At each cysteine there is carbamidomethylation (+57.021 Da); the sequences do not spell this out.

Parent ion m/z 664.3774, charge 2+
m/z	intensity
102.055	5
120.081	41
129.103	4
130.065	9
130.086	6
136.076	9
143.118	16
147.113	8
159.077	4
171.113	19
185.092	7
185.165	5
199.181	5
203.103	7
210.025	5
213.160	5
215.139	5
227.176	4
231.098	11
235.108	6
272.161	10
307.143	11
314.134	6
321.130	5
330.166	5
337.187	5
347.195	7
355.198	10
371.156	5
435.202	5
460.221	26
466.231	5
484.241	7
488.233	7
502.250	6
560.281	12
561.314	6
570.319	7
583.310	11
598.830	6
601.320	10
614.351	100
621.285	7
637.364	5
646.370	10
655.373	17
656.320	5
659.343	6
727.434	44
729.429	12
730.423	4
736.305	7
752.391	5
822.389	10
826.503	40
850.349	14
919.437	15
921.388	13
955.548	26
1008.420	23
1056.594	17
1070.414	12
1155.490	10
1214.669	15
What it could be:
  LISAEIKAEPEK [0.90]
Modifications: none; Calculated mass: 1326.7395 Da; Precursor error: +0.6 ppm; Explained intensity: 21%; Order not shown by the fragments: S3-A8, P10-E11
Peak identities:
102.055	5	imm E
120.081	41	n/a
129.103	4	y1-18
130.065	9	n/a
130.086	6	y1-17
136.076	9	n/a
143.118	16	n/a
147.113	8	y1
159.077	4	n/a
171.113	19	n/a
185.092	7	n/a
185.165	5	n/a
199.181	5	a2
203.103	7	n/a
210.025	5	n/a
213.160	5	n/a
215.139	5	n/a
227.176	4	b2
231.098	11	n/a
235.108	6	n/a
272.161	10	n/a
307.143	11	n/a
314.134	6	n/a
321.130	5	n/a
330.166	5	n/a
337.187	5	n/a
347.195	7	n/a
355.198	10	y3-18
371.156	5	n/a
435.202	5	n/a
460.221	26	n/a
466.231	5	n/a
484.241	7	y4-18
488.233	7	n/a
502.250	6	y4
560.281	12	n/a
561.314	6	n/a
570.319	7	n/a
583.310	11	n/a
598.830	6	y11-18(2+)
601.320	10	n/a
614.351	100	n/a
621.285	7	n/a
637.364	5	n/a
646.370	10	n/a
655.373	17	precursor-18(2+)
656.320	5	n/a
659.343	6	n/a
727.434	44	n/a
729.429	12	n/a
730.423	4	n/a
736.305	7	n/a
752.391	5	n/a
822.389	10	n/a
826.503	40	b8
850.349	14	n/a
919.437	15	n/a
921.388	13	n/a
955.548	26	b9
1008.420	23	n/a
1056.594	17	n/a
1070.414	12	n/a
1155.490	10	n/a
1214.669	15	y11
Another precursor seems to contribute: GLFSANDWQCK, charge 2, m/z 663.30; its peaks: b2 171.11, y2 307.14, y3 435.20, y4 621.29, y5 736.31, y6 850.35, y7 921.39, y8 1008.42, y9 1155.49

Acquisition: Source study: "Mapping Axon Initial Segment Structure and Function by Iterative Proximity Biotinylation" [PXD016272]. Organism: Rattus norvegicus. Recorded for this sample: strain: Sprague-Dawley; material: primary hippocampal neurons; extract: streptavidin pull-down of biotinylated proteins. Protein digestion was performed with trypsin. Ion dissociation was performed by HCD.